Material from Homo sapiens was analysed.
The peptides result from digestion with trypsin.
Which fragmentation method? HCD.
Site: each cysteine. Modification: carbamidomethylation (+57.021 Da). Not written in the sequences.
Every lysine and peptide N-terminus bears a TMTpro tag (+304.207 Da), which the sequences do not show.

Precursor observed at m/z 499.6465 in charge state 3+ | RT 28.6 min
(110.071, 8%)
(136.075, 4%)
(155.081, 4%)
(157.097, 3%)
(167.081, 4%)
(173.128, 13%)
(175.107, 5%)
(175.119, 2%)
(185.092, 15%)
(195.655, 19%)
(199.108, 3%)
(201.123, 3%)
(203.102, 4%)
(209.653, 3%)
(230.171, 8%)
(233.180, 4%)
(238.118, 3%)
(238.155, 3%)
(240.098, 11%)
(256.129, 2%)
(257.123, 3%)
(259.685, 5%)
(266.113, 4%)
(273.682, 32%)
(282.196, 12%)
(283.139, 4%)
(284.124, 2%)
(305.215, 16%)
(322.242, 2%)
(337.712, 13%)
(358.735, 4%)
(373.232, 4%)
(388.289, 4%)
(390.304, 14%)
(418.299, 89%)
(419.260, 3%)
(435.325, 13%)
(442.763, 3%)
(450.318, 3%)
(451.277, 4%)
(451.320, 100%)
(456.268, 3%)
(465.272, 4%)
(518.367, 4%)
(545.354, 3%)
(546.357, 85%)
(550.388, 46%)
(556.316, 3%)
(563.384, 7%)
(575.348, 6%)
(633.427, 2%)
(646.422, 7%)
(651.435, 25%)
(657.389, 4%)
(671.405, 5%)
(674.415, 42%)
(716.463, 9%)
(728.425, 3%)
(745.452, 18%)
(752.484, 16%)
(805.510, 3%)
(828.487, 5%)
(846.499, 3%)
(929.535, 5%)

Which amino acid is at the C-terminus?
Lysine, K.

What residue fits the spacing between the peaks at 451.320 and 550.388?
Peak-to-peak difference 99.068; matches valine (V), residue mass 99.068.

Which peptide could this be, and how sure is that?
IQQATTVK
Conf.: 99%

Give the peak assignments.
y1 at 451.320 | y2 at 550.388 | y3 at 651.435 | y4 at 752.484 | b1 at 418.299 | b2 at 546.357 | b3 at 674.415 | b4 at 745.452 | b5 at 846.499 | y3-H2O at 633.427 | y5-H2O at 805.510 | b3-NH3 at 657.389 | b4-NH3 at 728.425 | b5-H2O at 828.487 | b6-H2O at 929.535 | a1 at 390.304 | a2 at 518.367 | a3 at 646.422 | int TV-CO at 173.128 | int TT-CO at 175.107 | int TT-H2O at 185.092 | int TV at 201.123 | int TT at 203.102 | int QQ at 257.123 | cleaved tag at 305.215